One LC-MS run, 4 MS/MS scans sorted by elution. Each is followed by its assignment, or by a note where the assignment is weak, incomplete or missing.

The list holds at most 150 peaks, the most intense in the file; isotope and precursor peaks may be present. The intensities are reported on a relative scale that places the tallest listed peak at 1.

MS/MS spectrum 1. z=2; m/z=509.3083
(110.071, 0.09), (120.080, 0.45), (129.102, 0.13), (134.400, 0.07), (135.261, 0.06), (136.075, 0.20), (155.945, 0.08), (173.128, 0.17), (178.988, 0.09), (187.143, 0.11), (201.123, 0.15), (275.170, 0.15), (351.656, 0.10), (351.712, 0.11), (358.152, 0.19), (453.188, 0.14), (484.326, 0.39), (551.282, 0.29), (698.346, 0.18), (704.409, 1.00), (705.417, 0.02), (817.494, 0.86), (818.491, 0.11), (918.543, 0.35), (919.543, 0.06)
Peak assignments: 136.075 is imm. Y, 173.128 is a_2, 201.123 is b_2, 484.326 is y_4, 704.409 is y_6, 705.417 is y_6 13C, 817.494 is y_7, 818.491 is y_7 13C, 918.543 is y_8, 919.543 is y_8 13C
Suggested sequence: VTLGYPLVR (99%)
Backbone bonds with an ion: 4 of 8
Protein's organism: Staphylococcus aureus

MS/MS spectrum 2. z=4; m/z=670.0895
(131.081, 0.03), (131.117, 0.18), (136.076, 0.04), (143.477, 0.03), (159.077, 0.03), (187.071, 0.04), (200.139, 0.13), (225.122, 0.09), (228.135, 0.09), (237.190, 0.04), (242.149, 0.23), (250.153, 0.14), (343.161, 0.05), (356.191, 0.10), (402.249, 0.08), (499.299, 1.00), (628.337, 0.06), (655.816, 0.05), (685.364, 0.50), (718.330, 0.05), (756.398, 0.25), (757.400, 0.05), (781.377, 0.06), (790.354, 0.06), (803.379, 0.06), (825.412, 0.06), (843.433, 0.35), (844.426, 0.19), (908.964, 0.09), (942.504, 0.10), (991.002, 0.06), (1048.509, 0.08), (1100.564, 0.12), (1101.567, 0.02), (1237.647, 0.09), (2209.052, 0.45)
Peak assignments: 131.081 is int SA-CO, 136.076 is imm. Y, 159.077 is int SA, 187.071 is int GE, 200.139 is int NL-CO, 225.122 is b_2-NH3, 228.135 is int NL, 242.149 is b_2, 250.153 is y_4(2+), 343.161 is int LND, 356.191 is b_3, 402.249 is y_3, 499.299 is y_4, 628.337 is y_5, 655.816 is b_11-NH3(2+), 685.364 is y_6, 756.398 is y_7, 757.400 is y_7 13C, 825.412 is y_8-H2O, 843.433 is y_8, 908.964 is y_17(2+), 942.504 is y_9, 1100.564 is y_11, 1101.567 is y_11 13C, 1237.647 is y_12, 2209.052 is y_20
Suggested sequence: LQNLNDYDLTHLHSAVSAGEPLNR (99%)
Backbone bonds with an ion: 13 of 23

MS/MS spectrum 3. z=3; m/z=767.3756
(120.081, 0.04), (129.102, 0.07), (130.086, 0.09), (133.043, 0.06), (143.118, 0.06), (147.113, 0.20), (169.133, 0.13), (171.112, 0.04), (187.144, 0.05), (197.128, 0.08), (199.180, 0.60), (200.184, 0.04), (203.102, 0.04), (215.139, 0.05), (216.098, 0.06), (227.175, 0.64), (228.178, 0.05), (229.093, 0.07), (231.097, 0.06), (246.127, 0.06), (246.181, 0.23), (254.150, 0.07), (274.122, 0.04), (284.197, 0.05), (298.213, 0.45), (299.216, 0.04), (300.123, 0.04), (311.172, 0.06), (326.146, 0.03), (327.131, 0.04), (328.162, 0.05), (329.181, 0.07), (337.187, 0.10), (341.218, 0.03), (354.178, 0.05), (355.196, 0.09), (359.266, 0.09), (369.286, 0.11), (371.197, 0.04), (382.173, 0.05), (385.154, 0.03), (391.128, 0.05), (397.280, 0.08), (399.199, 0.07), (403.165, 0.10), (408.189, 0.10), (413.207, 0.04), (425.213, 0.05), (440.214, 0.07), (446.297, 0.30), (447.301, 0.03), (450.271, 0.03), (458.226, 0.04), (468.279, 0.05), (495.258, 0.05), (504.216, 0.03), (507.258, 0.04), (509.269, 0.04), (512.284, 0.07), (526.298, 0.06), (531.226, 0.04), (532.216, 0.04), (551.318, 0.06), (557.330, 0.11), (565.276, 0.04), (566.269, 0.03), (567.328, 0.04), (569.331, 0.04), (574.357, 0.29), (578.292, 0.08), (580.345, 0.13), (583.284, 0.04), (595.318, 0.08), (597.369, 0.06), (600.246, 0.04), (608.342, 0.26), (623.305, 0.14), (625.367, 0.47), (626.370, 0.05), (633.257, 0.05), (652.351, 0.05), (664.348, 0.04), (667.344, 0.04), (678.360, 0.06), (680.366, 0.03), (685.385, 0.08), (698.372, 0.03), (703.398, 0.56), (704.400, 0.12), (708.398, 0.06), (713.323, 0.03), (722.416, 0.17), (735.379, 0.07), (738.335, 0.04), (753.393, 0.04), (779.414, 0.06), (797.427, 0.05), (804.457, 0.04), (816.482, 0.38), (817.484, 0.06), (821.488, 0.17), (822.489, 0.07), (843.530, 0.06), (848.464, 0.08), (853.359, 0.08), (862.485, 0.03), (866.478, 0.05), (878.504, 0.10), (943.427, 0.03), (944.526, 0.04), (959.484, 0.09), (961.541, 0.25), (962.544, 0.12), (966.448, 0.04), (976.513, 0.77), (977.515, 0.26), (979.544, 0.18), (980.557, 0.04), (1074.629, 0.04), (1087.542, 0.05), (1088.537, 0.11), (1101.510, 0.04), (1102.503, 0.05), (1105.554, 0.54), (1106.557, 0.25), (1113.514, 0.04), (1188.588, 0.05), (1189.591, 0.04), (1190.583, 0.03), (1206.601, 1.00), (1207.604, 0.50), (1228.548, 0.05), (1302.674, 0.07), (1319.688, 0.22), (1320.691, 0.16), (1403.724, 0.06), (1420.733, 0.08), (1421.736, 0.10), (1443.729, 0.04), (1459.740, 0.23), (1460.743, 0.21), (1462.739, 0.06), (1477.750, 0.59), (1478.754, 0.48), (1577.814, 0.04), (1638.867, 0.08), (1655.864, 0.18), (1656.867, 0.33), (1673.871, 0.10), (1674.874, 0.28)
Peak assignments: 120.081 is imm. F, 129.102 is y_1-H2O, 130.086 is y_1-NH3, 147.113 is y_1, 216.098 is b_2, 311.172 is b_3-H2O, 329.181 is b_3, 623.305 is y_5, 667.344 is b_6-NH3, 738.335 is y_6, 853.359 is y_7, 966.448 is y_8, 1113.514 is y_9, 1228.548 is y_10
Suggested sequence: TNILQNLQFDFIDDPTYDK (90%)
Backbone bonds with an ion: 9 of 18
Protein's organism: Staphylococcus aureus
Another precursor seems to contribute: ILAVGGNPVGTLTEC(+57.02)LEQSIVK [z=3] - 227.175 is b_2, 246.181 is y_2, 298.213 is b_3, 359.266 is y_3, 397.280 is b_4, 446.297 is y_4, 574.357 is y_5, 625.367 is b_7, 703.398 is y_6, 722.416 is b_8, 816.482 is y_7, 821.488 is b_9, 976.513 is y_8, 1105.554 is y_9, 1206.601 is y_10, 1319.688 is y_11, 1420.733 is y_12, 1477.750 is y_13, 1673.871 is y_15

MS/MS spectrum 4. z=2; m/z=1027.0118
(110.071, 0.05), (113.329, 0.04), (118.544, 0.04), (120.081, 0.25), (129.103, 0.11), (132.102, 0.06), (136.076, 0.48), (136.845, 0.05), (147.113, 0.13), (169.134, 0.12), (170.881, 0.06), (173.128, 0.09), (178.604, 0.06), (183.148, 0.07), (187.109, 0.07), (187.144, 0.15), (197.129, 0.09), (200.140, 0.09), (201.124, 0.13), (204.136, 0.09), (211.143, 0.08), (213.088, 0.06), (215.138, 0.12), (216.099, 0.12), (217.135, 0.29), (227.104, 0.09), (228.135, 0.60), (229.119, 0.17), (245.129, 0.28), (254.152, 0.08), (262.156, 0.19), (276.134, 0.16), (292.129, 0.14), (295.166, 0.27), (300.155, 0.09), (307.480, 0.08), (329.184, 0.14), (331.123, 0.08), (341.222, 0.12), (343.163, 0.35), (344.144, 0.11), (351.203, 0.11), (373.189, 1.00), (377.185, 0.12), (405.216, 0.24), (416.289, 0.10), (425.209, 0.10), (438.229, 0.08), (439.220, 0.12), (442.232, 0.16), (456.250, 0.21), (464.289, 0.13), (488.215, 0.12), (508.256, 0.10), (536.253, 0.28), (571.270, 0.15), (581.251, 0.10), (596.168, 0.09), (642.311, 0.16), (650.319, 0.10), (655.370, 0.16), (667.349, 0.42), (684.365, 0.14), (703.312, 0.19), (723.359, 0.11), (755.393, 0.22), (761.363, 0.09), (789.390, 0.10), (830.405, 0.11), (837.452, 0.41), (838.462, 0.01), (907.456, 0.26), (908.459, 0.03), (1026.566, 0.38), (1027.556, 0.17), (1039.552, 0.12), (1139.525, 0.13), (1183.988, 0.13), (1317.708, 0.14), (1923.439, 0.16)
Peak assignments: 120.081 is imm. F, 132.102 is y_1, 136.076 is imm. Y, 200.140 is a_2, 228.135 is b_2, 295.166 is y_2, 300.155 is int VEA, 329.184 is int TIN, 341.222 is b_3, 343.163 is int NID, 344.144 is int DVE, 373.189 is int PFQ, 405.216 is y_3-H2O, 438.229 is b_4-H2O, 439.220 is b_4-NH3, 442.232 is int NIDV, 456.250 is b_4, 488.215 is int DPFQ, 536.253 is int PFQY, 650.319 is y_5-NH3, 667.349 is y_5, 684.365 is b_6, 755.393 is b_7, 1039.552 is b_10-NH3
Suggested sequence: INIDVEASTINTDPFQYI (45%); alternatively INLDVEASTINTDPFQYI (45%)
Leucine and isoleucine cannot be told apart here.

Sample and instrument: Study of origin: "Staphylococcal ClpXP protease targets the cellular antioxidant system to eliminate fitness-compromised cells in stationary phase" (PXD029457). Sample: Staphylococcus aureus. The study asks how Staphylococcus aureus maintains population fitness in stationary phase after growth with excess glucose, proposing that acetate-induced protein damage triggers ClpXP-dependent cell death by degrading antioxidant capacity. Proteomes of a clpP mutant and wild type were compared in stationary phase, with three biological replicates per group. The proteins were cleaved with trypsin. MS used: Orbitrap Fusion Lumos.